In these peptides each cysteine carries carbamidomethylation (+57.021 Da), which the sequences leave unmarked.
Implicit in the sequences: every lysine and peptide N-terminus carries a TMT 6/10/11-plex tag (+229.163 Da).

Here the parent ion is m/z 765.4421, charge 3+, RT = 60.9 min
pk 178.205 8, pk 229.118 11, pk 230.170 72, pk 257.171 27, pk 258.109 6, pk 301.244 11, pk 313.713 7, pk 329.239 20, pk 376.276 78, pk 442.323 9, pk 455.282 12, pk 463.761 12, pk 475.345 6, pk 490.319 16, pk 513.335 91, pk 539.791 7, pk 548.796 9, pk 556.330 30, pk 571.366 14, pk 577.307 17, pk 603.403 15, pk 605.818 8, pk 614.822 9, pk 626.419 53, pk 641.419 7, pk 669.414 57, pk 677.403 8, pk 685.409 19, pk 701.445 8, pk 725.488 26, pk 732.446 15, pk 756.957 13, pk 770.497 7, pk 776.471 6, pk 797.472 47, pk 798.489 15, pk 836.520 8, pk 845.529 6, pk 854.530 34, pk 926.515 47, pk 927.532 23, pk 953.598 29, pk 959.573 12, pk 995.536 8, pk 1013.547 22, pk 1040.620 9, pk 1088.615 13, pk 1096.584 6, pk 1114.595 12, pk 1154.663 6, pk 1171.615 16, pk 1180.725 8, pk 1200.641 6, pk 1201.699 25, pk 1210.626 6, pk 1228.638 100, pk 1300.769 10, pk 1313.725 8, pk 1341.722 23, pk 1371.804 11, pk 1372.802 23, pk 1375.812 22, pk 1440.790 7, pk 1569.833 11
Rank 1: PQTIQESTGGIVEVLHK
Probability correct: 0.99
Share of listed intensity explained: 68%
Bond coverage: 15 of 16
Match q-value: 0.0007
Protein's organism: Mus musculus
Measured neutral mass: 2293.304 Da
Stretches of unproven order: P1-Q2
Identified fragments:
m/z 229.118: internal VE
m/z 230.170: whole tag
m/z 257.171: y2(2+)
m/z 258.109: internal QE
m/z 313.713: y3(2+)
m/z 376.276: y1
m/z 455.282: b2
m/z 513.335: y2
m/z 556.330: b3
m/z 626.419: y3
m/z 641.419: a4
m/z 669.414: b4
m/z 725.488: y4
m/z 797.472: b5
m/z 836.520: y5-H2O
m/z 854.530: y5
m/z 926.515: b6
m/z 953.598: y6
m/z 995.536: b7-H2O
m/z 1013.547: b7
m/z 1096.584: b8-H2O
m/z 1114.595: b8
m/z 1171.615: b9
m/z 1180.725: y9
m/z 1200.641: a10
m/z 1210.626: b10-H2O
m/z 1228.638: b10
m/z 1313.725: a11
m/z 1341.722: b11
m/z 1440.790: b12
m/z 1569.833: b13

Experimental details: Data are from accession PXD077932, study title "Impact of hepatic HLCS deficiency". Taxon: Mus musculus. The sample: run type: fraction series; material: liver; genotype: Hlcs floxed; time: 24 h fasted; tmt mix: eGFP-injected control and iCre-injected Hlcs liver knockout; fraction: 7. The digesting enzyme was trypsin. The fragmentation method was HCD, and the measurements were made on Orbitrap Fusion Lumos.